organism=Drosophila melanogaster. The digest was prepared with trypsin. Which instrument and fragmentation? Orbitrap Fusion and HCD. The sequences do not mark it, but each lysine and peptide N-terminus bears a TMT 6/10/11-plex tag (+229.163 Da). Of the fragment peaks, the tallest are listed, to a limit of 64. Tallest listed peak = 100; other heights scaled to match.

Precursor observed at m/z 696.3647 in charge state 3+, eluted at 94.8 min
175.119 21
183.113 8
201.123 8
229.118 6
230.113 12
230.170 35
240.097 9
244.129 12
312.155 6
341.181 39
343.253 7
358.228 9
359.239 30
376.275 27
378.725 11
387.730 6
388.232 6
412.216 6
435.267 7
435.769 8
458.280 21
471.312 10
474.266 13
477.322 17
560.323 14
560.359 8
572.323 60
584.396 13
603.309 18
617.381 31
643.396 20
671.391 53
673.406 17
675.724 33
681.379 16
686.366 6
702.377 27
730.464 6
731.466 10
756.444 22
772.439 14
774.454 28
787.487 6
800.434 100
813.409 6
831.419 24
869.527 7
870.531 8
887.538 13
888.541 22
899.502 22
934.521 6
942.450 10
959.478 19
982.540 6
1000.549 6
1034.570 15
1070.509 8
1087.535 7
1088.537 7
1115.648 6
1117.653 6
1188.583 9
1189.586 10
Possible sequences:
- LDNVEVTQQEVEDALR	confident, 99%
Calculated mass: 2086.0745 Da; Matched intensity: 56%; Bond coverage: 14 of 15; Precursor neutral mass: 2086.072 Da
Peak labels: 800.434 -> b5; 572.323 -> b3; 671.391 -> b4; 230.170 -> cleaved tag; 359.239 -> y3; 702.377 -> y6; 831.419 -> y7; 899.502 -> b6; 458.280 -> b2; 175.119 -> y1; 643.396 -> a4; 959.478 -> y8; 603.309 -> y5; 772.439 -> a5; 474.266 -> y4; 230.113 -> int(TQ); 1189.586 -> y10 isotope; 942.450 -> y8-NH3; 1188.583 -> y10; 1070.509 -> y9-NH3; 201.123 -> int(VT); 183.113 -> int(VT-H2O); 1088.537 -> y9 isotope; 1087.535 -> y9; 343.253 -> b1; 982.540 -> b7-H2O; 229.118 -> int(VE); 1000.549 -> b7; 813.409 -> y7-H2O